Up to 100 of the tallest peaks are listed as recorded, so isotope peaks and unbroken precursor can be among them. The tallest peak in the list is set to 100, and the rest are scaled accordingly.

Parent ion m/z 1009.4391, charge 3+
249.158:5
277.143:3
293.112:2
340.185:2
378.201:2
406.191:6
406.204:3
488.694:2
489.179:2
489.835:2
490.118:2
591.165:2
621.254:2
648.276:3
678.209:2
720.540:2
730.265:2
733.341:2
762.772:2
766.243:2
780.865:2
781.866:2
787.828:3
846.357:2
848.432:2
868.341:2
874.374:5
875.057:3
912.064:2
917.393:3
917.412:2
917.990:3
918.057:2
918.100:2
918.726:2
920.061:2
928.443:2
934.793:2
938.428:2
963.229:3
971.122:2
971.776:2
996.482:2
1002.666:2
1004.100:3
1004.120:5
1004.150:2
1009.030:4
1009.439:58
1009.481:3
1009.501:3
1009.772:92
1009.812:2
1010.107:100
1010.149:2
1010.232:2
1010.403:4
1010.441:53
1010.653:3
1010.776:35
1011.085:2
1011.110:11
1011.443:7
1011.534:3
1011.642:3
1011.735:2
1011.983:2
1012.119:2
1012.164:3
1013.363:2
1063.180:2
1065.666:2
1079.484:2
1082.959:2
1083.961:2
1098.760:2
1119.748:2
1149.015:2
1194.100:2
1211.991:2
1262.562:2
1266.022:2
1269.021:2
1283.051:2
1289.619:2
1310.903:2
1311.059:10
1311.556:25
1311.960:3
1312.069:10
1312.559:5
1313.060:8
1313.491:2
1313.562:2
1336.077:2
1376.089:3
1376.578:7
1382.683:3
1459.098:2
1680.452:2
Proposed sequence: IYEPTEEEC[+57.0215]EWKPDEEDEISEELK - 80%
Precursor neutral mass: 3025.295 Da
Fragment annotation: {"780.865": "y13^2", "938.428": "y15^2", "1082.959": "y17^2", "1211.991": "y19^2", "1311.059": "y21^2", "874.374": "y21^3", "406.191": "b3", "733.341": "b6", "846.357": "b13^2", "249.158": "a2", "378.201": "a3", "1009.439": "prec^3", "1009.772": "prec^3 M+1", "1010.107": "prec^3 M+2", "1311.556": "y21^2 M+1", "1312.069": "y21^2 M+2"}

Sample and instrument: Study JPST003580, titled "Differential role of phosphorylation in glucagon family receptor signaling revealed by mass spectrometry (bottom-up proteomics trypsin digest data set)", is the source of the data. The sample analysed here came from Homo sapiens. Sample conditions: strain: FreeStyle 293-F; material: cells; treatment: glucagon (1-29); dose: 1 µM; time: 10 min. Cleaved with trypsin.